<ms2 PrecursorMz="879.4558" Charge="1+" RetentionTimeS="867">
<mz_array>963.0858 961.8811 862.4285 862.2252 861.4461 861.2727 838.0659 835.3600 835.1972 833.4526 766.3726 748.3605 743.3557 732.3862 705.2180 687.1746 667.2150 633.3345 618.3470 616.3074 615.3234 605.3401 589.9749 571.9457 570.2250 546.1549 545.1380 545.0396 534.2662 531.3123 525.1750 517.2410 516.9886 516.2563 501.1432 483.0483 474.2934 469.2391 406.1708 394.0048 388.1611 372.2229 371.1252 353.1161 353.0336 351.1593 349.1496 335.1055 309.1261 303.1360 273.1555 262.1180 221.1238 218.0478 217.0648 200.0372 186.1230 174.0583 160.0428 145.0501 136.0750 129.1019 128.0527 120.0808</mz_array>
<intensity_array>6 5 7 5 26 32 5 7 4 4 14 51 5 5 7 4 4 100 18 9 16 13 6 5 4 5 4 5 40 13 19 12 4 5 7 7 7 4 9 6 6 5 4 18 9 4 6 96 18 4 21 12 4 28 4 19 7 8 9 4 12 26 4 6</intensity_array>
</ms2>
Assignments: 120.08 (imm F), 186.12 (int(GK)), 262.12 (b2), 273.16 (int(SGK)), 349.15 (b3), 372.22 (int(SGKV)), 388.16 (b4-H2O), 406.17 (b4), 474.29 (y4), 516.26 (b5-H2O), 517.24 (b5-NH3), 531.31 (y5), 534.27 (b5), 605.34 (a6), 615.32 (b6-H2O), 616.31 (b6-NH3), 618.35 (y6), 633.33 (b6), 732.39 (y7), 748.36 (b7), 861.45 (p-H2O), 862.43 (p-NH3)
Suggested sequence: FNSGKVDI
Estimated confidence: 0.99
Molecular formula: C39H62N10O13 | Calculated monoisotopic mass: 878.4498 Da | Mass error: -1.4 ppm | Cleavages seen: 7 of 7 | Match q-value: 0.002 | Protein match: Glyceraldehyde-3-phosphate dehydrogenase (GAPDH, P04406) | Residues: 23-30 | Taxon: Homo sapiens | Precursor neutral mass: 878.449 Da

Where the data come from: The biological material was derived from Homo sapiens. Experimental condition: strain: A375; material: melanoma cells; genotype: wild type; extract: MHC class I immunopeptides (mild acid elution); method: Orbitrap Astral, data dependent acquisition. The peptides were analyzed without enzymatic digestion. Tandem mass spectra were obtained by HCD.